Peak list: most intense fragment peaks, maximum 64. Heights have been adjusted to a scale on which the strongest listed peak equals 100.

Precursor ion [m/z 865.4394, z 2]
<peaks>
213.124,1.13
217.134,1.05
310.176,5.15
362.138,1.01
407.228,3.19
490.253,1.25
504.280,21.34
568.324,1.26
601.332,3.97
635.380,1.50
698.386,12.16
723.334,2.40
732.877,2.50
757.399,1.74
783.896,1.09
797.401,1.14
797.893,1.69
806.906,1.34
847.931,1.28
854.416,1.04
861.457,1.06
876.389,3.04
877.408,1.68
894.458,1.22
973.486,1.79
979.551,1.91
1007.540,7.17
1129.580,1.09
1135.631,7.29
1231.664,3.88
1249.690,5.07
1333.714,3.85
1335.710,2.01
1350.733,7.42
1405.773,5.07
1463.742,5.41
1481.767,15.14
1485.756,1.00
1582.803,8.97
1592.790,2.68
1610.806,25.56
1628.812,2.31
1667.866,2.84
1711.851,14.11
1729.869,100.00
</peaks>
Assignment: FPENLRHLKNTMET (prob. 99%)
Modifications: none
Chemical formula: C75H120N22O23S
Error: +1.4 ppm
Share of listed intensity explained: 78%
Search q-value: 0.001
Protein match: HLA class II histocompatibility antigen gamma chain (CD74, P04233)
Protein's organism: Homo sapiens
Ion assignments:
<peaks>
213.124,1.13 <?>
217.134,1.05 <a2>
310.176,5.15 <?>
362.138,1.01 <y3-18>
407.228,3.19 <?>
490.253,1.25 <?>
504.280,21.34 <b8^2+>
568.324,1.26 <b9^2+>
601.332,3.97 <?>
635.380,1.50 <?>
698.386,12.16 <?>
723.334,2.40 <y6>
732.877,2.50 <b12-17^2+>
757.399,1.74 <b6>
783.896,1.09 <?>
797.401,1.14 <b13-17^2+>
797.893,1.69 <?>
806.906,1.34 <?>
847.931,1.28 <?>
854.416,1.04 <?>
861.457,1.06 <?>
876.389,3.04 <?>
877.408,1.68 <?>
894.458,1.22 <b7>
973.486,1.79 <y8>
979.551,1.91 <a8>
1007.540,7.17 <b8>
1129.580,1.09 <y9>
1135.631,7.29 <b9>
1231.664,3.88 <b10-18>
1249.690,5.07 <b10>
1333.714,3.85 <b11-17>
1335.710,2.01 <?>
1350.733,7.42 <b11>
1405.773,5.07 <?>
1463.742,5.41 <b12-18>
1481.767,15.14 <b12>
1485.756,1.00 <y12>
1582.803,8.97 <y13>
1592.790,2.68 <b13-18>
1610.806,25.56 <b13>
1628.812,2.31 <?>
1667.866,2.84 <?>
1711.851,14.11 <?>
1729.869,100.00 <prec>
</peaks>

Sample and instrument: Derived from Homo sapiens. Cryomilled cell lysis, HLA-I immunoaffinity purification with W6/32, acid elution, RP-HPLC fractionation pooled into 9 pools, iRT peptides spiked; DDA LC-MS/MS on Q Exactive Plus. No protease was used to prepare these peptides.